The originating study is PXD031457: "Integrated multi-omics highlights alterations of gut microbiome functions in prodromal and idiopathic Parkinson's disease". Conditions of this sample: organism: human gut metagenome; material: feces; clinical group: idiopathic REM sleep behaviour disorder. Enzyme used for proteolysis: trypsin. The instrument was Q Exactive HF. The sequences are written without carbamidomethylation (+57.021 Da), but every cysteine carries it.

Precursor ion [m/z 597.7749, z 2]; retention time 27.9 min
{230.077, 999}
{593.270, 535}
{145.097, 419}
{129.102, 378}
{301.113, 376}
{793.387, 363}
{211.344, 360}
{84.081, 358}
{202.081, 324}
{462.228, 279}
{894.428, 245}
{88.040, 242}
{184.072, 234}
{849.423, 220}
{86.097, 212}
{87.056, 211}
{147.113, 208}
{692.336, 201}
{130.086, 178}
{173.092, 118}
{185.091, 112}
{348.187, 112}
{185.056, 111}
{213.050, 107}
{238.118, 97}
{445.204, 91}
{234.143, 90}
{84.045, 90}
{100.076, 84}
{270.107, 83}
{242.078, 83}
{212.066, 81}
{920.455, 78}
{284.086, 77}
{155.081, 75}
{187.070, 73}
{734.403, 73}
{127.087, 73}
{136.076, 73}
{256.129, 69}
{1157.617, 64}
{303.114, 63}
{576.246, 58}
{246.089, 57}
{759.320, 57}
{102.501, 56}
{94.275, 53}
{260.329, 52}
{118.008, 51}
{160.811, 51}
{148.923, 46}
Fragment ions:
  147.113 y1
  234.143 y2
  348.187 y3
  462.228 y4
  593.270 y5
  692.336 y6
  793.387 y7
  894.428 y8
  230.077 b2
  301.113 b3
  129.102 y1-H2O
  130.086 y1-NH3
  445.204 y4-NH3
  576.246 y5-NH3
  212.066 b2-H2O
  213.050 b2-NH3
  284.086 b3-NH3
  87.056 a1
  202.081 a2
  145.097 int. AT-CO
  155.081 int. AT-H2O
  173.092 int. AT
  187.070 int. DA
  246.089 int. MN
  84.081 Imm-K-NH3
  88.040 Imm-D
Putative peptide: NDATTVMNNSK
Confidence in the match: 99%
Mods: none
Formula: C46H79N15O20S
Monoisotopic mass: 1193.5347 Da
Matched intensity: 71%
Backbone bonds with an ion: 9 of 10
Measured neutral mass: 1193.535 Da
Residues the ladder does not order: N1-D2